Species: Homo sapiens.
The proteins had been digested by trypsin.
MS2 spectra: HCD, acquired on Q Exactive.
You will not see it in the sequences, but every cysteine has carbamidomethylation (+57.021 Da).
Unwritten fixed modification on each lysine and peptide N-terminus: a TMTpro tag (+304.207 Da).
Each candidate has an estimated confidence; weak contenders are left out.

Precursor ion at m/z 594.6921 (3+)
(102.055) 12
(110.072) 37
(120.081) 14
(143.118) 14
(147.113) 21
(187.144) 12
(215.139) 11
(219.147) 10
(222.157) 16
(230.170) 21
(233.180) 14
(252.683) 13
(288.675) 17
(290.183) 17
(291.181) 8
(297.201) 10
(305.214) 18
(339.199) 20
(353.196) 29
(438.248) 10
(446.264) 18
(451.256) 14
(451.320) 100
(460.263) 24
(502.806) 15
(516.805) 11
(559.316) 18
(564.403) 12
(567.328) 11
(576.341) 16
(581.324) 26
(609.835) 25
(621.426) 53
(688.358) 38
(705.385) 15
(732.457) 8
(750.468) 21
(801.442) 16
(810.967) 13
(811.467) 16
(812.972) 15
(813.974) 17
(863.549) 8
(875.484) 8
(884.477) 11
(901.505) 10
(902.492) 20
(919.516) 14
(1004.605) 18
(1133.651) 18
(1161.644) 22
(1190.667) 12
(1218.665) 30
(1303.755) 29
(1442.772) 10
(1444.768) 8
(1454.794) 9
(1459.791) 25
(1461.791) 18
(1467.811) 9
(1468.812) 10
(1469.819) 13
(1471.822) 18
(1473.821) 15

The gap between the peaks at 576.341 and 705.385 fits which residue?
The gap is 129.044, which matches glutamate (E), residue mass 129.043.

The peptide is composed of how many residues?
10 residues in total.

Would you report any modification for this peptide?
Modifications to report: none.

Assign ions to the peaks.
  102.055 immonium E
  187.144 internal LT-28
  215.139 internal LT
  288.675 b(2)^2
  305.214 cleaved tag
  353.196 b(3)^2
  451.256 b(5)-18^2
  451.320 y(1)
  460.263 b(5)^2
  516.805 b(6)^2
  559.316 b(2)-17
  564.403 y(2)
  576.341 b(2)
  581.324 b(7)^2
  609.835 b(8)^2
  621.426 y(3)
  688.358 b(3)-17
  705.385 b(3)
  732.457 y(4)-18
  750.468 y(4)
  801.442 b(4)-17
  863.549 y(5)
  901.505 b(5)-18
  902.492 b(5)-17
  919.516 b(5)
  1133.651 a(7)
  1161.644 b(7)
  1190.667 a(8)
  1218.665 b(8)

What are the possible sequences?
RDELTLEGIK (high, 99%)